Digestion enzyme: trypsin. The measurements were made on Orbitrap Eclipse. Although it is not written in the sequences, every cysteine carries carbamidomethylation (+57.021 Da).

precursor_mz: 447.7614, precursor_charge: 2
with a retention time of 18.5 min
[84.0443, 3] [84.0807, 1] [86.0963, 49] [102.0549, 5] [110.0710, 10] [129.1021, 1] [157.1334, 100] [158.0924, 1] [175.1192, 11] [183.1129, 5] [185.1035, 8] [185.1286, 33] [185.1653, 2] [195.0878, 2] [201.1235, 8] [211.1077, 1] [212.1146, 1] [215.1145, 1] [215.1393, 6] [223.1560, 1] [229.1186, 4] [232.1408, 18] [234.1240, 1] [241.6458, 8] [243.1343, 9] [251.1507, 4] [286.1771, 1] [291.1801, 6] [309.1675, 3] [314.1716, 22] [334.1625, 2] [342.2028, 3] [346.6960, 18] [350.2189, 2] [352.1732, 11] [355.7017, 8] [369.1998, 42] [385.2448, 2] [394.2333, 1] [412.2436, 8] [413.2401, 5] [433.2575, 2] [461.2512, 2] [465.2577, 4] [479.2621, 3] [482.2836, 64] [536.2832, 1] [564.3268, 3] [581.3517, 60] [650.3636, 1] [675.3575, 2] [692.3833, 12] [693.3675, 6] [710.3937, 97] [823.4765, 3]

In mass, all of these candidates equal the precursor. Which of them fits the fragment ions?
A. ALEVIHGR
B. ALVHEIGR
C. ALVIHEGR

Best fit: A
Matched b and y fragment ions: 14 for A, 7 for B and 7 for C.

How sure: 99%
Assigned peaks: imm(E-H2O) (84.0443) | imm(L/I) (86.0963) | imm(E) (102.0549) | imm(H) (110.0710) | a2 (157.1334) | y1-NH3 (158.0924) | y1 (175.1192) | b2 (185.1286) | internal-HG (195.0878) | internal-EV-CO (201.1235) | internal-EV-H2O (211.1077) | y2-NH3 (215.1145) | internal-LE-CO (215.1393) | internal-IH-CO (223.1560) | internal-EV (229.1186) | y2 (232.1408) | y4++ (241.6458) | internal-LE (243.1343) | internal-IH (251.1507) | a3 (286.1771) | y5++ (291.1801) | b3 (314.1716) | internal-LEV (342.2028) | y6-H2O++ (346.6960) | internal-VIH (350.2189) | y3-NH3 (352.1732) | y6++ (355.7017) | y3 (369.1998) | a4 (385.2448) | y7++ (412.2436) | b4 (413.2401) | y4-NH3 (465.2577) | internal-EVIH (479.2621) | y4 (482.2836) | y5-NH3 (564.3268) | y5 (581.3517) | y6-H2O (692.3833) | y6-NH3 (693.3675) | y6 (710.3937) | y7 (823.4765)